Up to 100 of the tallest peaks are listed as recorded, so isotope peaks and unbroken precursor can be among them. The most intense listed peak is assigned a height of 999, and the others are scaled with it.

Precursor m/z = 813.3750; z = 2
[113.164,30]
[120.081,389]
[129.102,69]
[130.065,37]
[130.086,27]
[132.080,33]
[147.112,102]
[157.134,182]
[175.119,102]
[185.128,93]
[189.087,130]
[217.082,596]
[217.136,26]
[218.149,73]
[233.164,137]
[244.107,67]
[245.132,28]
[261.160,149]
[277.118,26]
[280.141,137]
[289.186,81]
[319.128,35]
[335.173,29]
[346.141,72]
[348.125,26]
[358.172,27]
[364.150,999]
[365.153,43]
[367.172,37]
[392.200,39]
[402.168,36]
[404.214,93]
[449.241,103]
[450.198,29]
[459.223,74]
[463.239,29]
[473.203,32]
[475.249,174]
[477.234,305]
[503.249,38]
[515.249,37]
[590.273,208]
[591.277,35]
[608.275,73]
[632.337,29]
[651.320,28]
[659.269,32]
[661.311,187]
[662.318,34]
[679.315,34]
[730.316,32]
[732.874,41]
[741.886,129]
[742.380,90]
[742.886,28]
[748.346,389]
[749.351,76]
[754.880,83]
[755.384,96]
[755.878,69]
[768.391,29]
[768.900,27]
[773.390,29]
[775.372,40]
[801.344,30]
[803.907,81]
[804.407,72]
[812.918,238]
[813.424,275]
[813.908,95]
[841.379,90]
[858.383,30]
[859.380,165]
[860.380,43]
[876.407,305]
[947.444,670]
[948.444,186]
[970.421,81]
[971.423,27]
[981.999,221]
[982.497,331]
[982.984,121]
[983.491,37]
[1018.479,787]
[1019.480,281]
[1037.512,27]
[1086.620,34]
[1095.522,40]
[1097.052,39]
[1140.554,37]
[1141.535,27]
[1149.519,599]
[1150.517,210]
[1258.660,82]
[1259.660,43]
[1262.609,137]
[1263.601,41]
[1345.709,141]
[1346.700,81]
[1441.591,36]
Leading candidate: SEFLMAAQSADADAAK
Est. probability: 99%
Other contenders: nothing close
PTMs: none | Intensity explained: 67% | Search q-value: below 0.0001 | Organism: Paracoccus denitrificans
Explained peaks:
mz,ion
147.112,y1
218.149,y2
289.186,y3
404.214,y4
475.249,y5
590.273,y6
661.311,y7
748.346,y8
876.407,y9
947.444,y10
1018.479,y11
1149.519,y12
1262.609,y13
217.082,b2
364.150,b3
477.234,b4
608.275,b5
679.315,b6
129.102,y1-H2O
130.086,y1-NH3
859.380,y9-NH3
346.141,b3-H2O
459.223,b4-H2O
189.087,a2
449.241,a4
651.320,a6
217.136,int(LM-CO)
233.164,int(FL-CO)
245.132,int(LM)
261.160,int(FL)
277.118,int(EF)
358.172,int(AAQS)
392.200,int(FLM)
463.239,int(FLMA)
120.081,imm. F
365.153,b3 isotope
591.277,y6 isotope
662.318,y7 isotope
749.351,y8 isotope
860.380,y9-NH3 isotope
948.444,y10 isotope
1019.480,y11 isotope
1150.517,y12 isotope

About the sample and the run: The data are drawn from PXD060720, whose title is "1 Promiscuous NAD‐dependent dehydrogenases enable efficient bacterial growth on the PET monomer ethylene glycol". Sample source (organism): Paracoccus denitrificans SD1. Sample conditions: material: cells. The sample was digested using trypsin. Spectra were recorded on Orbitrap Exploris 480 using HCD fragmentation.